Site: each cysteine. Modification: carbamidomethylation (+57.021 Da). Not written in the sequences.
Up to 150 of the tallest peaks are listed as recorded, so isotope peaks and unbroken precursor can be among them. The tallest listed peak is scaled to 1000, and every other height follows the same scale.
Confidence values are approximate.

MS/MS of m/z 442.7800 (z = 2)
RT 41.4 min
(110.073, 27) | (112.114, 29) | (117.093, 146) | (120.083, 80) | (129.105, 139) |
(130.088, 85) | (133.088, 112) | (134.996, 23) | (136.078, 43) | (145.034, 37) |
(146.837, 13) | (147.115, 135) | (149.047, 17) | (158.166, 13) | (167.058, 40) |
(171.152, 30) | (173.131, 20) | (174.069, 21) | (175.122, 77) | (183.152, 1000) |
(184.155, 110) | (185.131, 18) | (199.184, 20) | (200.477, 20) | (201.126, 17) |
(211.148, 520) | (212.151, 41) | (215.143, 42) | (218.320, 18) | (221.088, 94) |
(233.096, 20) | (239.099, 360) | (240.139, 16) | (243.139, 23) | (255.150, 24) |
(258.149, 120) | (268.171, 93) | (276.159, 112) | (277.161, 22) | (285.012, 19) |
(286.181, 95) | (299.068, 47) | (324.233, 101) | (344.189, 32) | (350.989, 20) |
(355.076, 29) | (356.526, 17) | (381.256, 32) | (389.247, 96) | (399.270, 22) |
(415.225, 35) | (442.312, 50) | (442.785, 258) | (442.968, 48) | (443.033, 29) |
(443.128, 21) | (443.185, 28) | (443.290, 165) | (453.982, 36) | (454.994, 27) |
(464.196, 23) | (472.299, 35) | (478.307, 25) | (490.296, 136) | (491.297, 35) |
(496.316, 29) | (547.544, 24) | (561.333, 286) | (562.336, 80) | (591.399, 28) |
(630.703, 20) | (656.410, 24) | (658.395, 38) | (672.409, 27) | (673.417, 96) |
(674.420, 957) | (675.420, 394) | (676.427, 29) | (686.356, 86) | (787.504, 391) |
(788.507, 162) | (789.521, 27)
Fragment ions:
147.115: y1
276.159: y2
389.247: y3
490.296: y4
561.333: y5
674.420: y6
787.504: y7
211.148: b2
324.233: b3
496.316: b5
129.105: y1-H2O
130.088: y1-NH3
258.149: y2-H2O
656.410: y6-H2O
478.307: b5-H2O
591.399: b6-H2O
183.152: a2
442.785: precursor++
185.131: internal LA
215.143: internal TL
243.139: internal LE
268.171: internal LAT-H2O
286.181: internal LAT
344.189: internal TLE
399.270: internal LLAT
415.225: internal ATLE
184.155: a2 iso1
212.151: b2 iso1
277.161: y2 iso1
491.297: y4 iso1
562.336: y5 iso1
675.420: y6 iso1
676.427: y6 iso2
788.507: y7 iso1
Sequence: PLLATLEK, high
PTMs: none | Calculated monoisotopic mass: 883.5379 Da | Error: +8.6 ppm | Matched intensity: 72%

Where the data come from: The biological material was derived from Homo sapiens. The fragmentation method was HCD.